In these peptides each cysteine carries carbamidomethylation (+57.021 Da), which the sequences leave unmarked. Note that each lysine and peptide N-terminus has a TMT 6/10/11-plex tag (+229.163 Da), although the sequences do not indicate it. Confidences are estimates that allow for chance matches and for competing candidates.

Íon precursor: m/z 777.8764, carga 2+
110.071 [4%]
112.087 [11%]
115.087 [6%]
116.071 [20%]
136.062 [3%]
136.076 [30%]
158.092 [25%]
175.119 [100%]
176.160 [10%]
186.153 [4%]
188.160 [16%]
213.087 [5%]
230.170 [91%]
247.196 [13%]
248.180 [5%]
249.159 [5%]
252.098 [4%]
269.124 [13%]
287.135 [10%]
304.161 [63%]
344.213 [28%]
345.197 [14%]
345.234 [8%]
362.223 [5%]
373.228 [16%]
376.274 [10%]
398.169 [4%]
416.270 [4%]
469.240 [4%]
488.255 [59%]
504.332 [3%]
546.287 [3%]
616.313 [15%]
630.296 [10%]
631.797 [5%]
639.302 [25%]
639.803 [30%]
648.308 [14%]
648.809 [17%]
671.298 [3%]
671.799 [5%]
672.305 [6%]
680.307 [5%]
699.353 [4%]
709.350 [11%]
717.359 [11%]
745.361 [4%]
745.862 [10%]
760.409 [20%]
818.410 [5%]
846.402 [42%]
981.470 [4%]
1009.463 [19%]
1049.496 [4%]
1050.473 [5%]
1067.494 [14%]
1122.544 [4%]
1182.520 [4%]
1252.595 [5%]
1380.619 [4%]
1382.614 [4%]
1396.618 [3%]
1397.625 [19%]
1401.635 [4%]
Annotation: {"175.12": "y1+ +R", "304.16": "y2+ +E", "546.29": "y4+ +LE", "709.35": "y5+ +Y", "1067.49": "y8+ +QTE", "1182.52": "y9+ +D", "373.23": "b1+ +E(+14.02)", "488.26": "b2+ +D", "616.31": "b3+ +Q", "717.36": "b4+ +T", "846.40": "b5+ +E", "1009.46": "b6+ +Y", "1122.54": "b7+ +L", "1380.62": "b9+ +EE", "158.09": "y1-NH3+", "287.14": "y2-NH3+", "1049.50": "y8-H2O+", "1050.47": "y8-NH3+", "699.35": "b4-H2O+", "345.23": "a1+", "818.41": "a5+", "981.47": "a6+", "112.09": "imm(R-NH3)", "136.08": "imm(Y)", "230.17": "cleaved tag"}
Sequences that fit:
1. E(+14.02)DQTEYLEER - fairly confident, 90%
Modifications: methylation on E1
Elemental formula: C63[13C]4H104N15[15N]O26
Theoretical neutral mass: 1553.7412 Da
Error: -1.9 ppm
Backbone bonds with an ion: 9 of 9
Neutral mass: 1553.738 Da

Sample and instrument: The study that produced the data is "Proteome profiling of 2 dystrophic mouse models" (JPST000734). Sample: Mus musculus. Sample conditions: strain: C57BL/6 background; material: tibialis anterior muscle; health: mixed: healthy and Duchenne muscular dystrophy models; time: 16 weeks of age; multiplexed genotypes: wild type, mdx, mdx52 (3 mice each); fraction: IEF fraction 12. The digest was prepared with trypsin. Which instrument and fragmentation? Q Exactive and HCD.